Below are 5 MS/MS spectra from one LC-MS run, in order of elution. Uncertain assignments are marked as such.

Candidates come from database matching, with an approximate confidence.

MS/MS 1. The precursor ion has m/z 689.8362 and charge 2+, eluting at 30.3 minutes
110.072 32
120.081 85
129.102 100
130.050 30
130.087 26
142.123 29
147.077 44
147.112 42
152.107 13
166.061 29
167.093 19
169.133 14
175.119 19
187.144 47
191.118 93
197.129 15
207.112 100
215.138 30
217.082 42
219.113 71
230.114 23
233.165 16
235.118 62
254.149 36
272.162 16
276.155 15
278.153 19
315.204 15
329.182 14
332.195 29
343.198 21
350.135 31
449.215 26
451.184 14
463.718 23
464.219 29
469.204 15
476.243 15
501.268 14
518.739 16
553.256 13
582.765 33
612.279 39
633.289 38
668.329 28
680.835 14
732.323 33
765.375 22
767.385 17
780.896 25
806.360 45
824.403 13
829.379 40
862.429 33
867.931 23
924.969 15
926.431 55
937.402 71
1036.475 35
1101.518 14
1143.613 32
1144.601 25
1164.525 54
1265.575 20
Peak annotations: -
Likeliest peptide: no reliable match

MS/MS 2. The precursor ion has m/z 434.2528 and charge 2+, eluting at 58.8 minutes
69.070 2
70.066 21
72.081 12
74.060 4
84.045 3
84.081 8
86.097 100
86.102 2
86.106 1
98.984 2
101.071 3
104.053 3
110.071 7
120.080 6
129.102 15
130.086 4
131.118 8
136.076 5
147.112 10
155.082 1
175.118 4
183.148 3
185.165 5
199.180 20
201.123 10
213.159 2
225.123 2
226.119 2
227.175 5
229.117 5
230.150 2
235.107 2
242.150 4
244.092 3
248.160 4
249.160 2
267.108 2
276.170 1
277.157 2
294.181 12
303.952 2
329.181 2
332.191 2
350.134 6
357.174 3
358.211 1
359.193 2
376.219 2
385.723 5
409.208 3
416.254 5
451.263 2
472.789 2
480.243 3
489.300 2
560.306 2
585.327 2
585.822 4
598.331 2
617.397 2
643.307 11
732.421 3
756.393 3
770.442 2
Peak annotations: 147.112 is y1; 248.160 is y2; 129.102 is y1-H2O; 130.086 is y1-NH3; 230.150 is y2-H2O; 74.060 is immonium T; 84.081 is immonium K-NH3; 120.080 is immonium F
Likeliest peptide: KRFTSTK
How sure: unlikely, 25%
Probable second peptide in the scan: LQDLVDKLQTK (3+), giving 242.150 is b2; 357.174 is b3; 376.219 is y3; 489.300 is y4; 617.397 is y5; 732.421 is y6

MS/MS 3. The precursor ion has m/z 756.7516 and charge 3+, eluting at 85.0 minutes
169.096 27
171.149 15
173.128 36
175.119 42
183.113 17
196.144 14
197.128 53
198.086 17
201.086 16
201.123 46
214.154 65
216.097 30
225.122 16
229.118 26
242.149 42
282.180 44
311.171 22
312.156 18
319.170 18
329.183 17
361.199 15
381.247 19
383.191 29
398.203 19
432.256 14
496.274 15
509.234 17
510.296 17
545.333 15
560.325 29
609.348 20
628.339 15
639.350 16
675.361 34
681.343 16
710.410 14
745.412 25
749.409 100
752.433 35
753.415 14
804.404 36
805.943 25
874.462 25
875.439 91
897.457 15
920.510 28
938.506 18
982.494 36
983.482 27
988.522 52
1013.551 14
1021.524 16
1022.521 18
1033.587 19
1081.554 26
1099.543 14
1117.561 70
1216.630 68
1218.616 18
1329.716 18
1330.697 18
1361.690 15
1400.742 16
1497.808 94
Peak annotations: 175.119 is y1; 361.199 is y2; 560.325 is y4; 675.361 is y5; 804.404 is y6; 875.439 is y7; 988.522 is y8; 1117.561 is y9; 1216.630 is y10; 1329.716 is y11; 1400.742 is y12; 1497.808 is y13; 749.409 is y13 2+; 805.943 is y14 2+; 1013.551 is y18 2+; 242.149 is b2; 329.183 is b3; 1099.543 is y9-H2O; 225.122 is b2-NH3; 311.171 is b3-H2O; 312.156 is b3-NH3; 639.350 is b6-H2O; 752.433 is b7-H2O; 753.415 is b7-NH3; 920.510 is b9-H2O; 1033.587 is b10-H2O; 214.154 is a2; 169.096 is internal-PA; 173.128 is internal-LS-CO; 183.113 is internal-LS-H2O; 198.086 is internal-SQ-H2O; 201.086 is internal-AE; 201.123 is internal-LS; 216.097 is internal-SQ; 229.118 is internal-VE; 282.180 is internal-LPA; 381.247 is internal-PAIV; 510.296 is internal-PAIVE
Likeliest peptide: QLSQSLLPAIVELAEDAKWR isolated at M+1
How sure: probable, 90%
Bond coverage: 15 of 19

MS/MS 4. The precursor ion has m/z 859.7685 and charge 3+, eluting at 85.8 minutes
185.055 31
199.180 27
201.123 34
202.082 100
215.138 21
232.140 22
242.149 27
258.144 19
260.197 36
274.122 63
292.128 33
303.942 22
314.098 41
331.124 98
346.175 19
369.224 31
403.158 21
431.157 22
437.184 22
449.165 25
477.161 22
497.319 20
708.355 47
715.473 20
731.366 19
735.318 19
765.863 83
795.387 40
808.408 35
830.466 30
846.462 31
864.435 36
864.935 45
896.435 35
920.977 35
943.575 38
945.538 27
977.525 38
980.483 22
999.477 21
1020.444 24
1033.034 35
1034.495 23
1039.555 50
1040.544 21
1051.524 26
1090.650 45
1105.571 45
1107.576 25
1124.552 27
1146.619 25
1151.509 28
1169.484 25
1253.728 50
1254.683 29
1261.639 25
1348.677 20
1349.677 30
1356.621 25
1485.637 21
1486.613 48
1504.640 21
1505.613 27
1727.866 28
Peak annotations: -
Likeliest peptide: not identified

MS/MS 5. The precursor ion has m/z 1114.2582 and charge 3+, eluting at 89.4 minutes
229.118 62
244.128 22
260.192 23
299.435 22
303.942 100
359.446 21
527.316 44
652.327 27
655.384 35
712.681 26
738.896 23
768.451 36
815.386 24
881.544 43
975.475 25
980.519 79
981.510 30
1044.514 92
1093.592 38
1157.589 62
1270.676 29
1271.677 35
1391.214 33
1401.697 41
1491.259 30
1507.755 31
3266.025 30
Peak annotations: -
Likeliest peptide: not identified

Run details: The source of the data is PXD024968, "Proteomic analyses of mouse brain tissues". The sample comes from Mus musculus. Proteins were proteolysed with trypsin. The instrument in this experiment was Q Exactive HF; ions were fragmented by HCD.